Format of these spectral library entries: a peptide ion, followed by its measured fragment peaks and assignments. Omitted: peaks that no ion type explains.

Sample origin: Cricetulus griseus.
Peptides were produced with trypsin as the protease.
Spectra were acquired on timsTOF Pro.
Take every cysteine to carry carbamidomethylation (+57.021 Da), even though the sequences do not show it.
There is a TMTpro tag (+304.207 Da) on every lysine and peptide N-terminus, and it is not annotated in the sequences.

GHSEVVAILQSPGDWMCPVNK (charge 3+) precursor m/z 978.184
110.070 [9] imm H
407.719 [35] b5²⁺
457.255 [21] b6²⁺
565.362 [12] y2
669.882 [19] b10²⁺
704.395 [10] b11-H2O²⁺
761.478 [67] y4
797.887 [10] y11²⁺
913.505 [27] b6
921.507 [41] y5
984.552 [98] b7
1097.620 [100] b8
1210.709 [14] b9
1425.794 [55] b11
1507.734 [43] y10
Match confidence: confident, 99%